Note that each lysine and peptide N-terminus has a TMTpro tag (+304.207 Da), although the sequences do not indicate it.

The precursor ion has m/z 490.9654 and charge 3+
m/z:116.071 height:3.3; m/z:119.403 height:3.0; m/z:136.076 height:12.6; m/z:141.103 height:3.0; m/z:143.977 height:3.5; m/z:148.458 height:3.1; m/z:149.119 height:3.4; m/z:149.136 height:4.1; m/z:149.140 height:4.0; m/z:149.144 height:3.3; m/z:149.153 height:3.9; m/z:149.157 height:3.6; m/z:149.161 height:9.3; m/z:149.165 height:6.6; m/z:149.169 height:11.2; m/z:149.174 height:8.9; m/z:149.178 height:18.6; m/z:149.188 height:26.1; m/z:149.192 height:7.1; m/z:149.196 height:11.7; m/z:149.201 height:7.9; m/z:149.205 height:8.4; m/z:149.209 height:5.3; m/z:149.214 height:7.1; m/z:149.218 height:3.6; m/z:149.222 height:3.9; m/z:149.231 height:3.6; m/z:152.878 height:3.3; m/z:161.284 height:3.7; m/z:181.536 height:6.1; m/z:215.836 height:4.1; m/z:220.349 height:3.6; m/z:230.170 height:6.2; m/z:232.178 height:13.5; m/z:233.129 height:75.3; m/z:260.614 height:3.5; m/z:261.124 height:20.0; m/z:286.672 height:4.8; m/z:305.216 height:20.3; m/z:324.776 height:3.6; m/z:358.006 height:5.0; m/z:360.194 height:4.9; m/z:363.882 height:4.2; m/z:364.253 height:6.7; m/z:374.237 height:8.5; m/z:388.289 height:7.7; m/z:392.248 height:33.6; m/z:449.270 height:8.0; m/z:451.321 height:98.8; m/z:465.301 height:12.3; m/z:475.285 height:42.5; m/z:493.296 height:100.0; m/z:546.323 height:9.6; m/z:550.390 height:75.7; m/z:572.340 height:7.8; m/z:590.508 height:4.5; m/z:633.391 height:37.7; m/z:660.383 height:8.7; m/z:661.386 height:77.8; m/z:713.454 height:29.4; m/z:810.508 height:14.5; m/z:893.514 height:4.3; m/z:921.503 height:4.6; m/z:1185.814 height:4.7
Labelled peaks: 451.321 -> y1, 550.390 -> y2, 713.454 -> y3, 810.508 -> y4, 392.248 -> b1, 493.296 -> b2, 661.386 -> b4, 921.503 -> b6, 475.285 -> b2-H2O, 572.340 -> b3-H2O, 364.253 -> a1, 465.301 -> a2, 633.391 -> a4, 893.514 -> a6, 233.129 -> int PY-CO, 261.124 -> int PY, 360.194 -> int PYV, 136.076 -> imm(Y), 305.216 -> whole tag
Call: STPAPYVK 0.99
Chemical formula: C56[13C]14H113N11[15N]4O18
Monoisotopic mass: 1469.8739 Da
Matched intensity: 70%
Cleavages seen: 6 of 7
Protein match: Regulating synaptic membrane exocytosis protein 1 (Rims1, Q99NE5)
Protein positions: 1342-1349
Neutral mass: 1469.874 Da
Order taken from the database: P3-A4

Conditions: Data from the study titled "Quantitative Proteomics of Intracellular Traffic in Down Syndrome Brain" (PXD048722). Derived from Mus musculus. Conditions of this sample: strain: Ts65Dn x B6C3F1 offspring; material: cerebral cortex synaptic fraction; extract: Triton-insoluble synaptic fraction. Peptides were produced with trypsin as the protease. Acquisition was done on Orbitrap Fusion.